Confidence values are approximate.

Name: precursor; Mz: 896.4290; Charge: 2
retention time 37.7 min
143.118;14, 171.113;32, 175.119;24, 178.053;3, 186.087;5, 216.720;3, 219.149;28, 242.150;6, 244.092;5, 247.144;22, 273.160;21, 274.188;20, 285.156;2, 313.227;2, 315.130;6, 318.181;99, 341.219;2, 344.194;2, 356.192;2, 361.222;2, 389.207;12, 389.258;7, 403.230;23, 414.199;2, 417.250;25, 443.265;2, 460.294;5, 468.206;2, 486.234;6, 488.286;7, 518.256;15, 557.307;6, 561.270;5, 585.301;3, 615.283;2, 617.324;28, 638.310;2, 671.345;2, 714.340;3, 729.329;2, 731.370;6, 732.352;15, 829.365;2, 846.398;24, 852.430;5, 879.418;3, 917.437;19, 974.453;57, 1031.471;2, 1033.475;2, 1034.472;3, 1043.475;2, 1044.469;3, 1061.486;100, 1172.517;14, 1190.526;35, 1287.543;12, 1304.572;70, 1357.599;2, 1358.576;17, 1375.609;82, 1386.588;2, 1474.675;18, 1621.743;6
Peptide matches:
* AVFVANESGANDVDEVR, 99%
Elemental formula: C75H118N22O29
Explained intensity: 89%
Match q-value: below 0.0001
From protein: Endoribonuclease YbeY (ybeY, Q0RP74)
Position in protein: 2-18
Taxon: Frankia alni
Neutral mass: 1790.843 Da
Annotated peaks:
143.118;14 <a2>, 171.113;32 <b2>, 175.119;24 <y1>, 178.053;3 <unknown>, 186.087;5 <int AN>, 216.720;3 <unknown>, 219.149;28 <int VF-CO>, 242.150;6 <unknown>, 244.092;5 <int NE>, 247.144;22 <int VF>, 273.160;21 <unknown>, 274.188;20 <y2>, 285.156;2 <int VAN>, 313.227;2 <unknown>, 315.130;6 <int ANE>, 318.181;99 <b3>, 341.219;2 <unknown>, 344.194;2 <unknown>, 356.192;2 <unknown>, 361.222;2 <unknown>, 389.207;12 <unknown>, 389.258;7 <unknown>, 403.230;23 <y3>, 414.199;2 <int VANE>, 417.250;25 <b4>, 443.265;2 <unknown>, 460.294;5 <a5>, 468.206;2 <unknown>, 486.234;6 <unknown>, 488.286;7 <b5>, 518.256;15 <y4>, 557.307;6 <unknown>, 561.270;5 <unknown>, 585.301;3 <b6-NH3>, 615.283;2 <unknown>, 617.324;28 <y5>, 638.310;2 <unknown>, 671.345;2 <unknown>, 714.340;3 <b7-NH3>, 729.329;2 <y14-NH3++>, 731.370;6 <b7>, 732.352;15 <y6>, 829.365;2 <y7-NH3>, 846.398;24 <y7>, 852.430;5 <unknown>, 879.418;3 <unknown>, 917.437;19 <y8>, 974.453;57 <y9>, 1031.471;2 <unknown>, 1033.475;2 <unknown>, 1034.472;3 <unknown>, 1043.475;2 <b11-NH3>, 1044.469;3 <y10-NH3>, 1061.486;100 <y10>, 1172.517;14 <y11-H2O>, 1190.526;35 <y11>, 1287.543;12 <y12-NH3>, 1304.572;70 <y12>, 1357.599;2 <y13-H2O>, 1358.576;17 <y13-NH3>, 1375.609;82 <y13>, 1386.588;2 <unknown>, 1474.675;18 <y14>, 1621.743;6 <y15>

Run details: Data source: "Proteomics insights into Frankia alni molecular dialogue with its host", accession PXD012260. This one is from Frankia alni ACN14a. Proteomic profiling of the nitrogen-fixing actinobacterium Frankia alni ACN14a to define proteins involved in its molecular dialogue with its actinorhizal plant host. Sample details: strain: ACN14a. The digest was prepared with trypsin. Measurements were performed with Q Exactive as the instrument.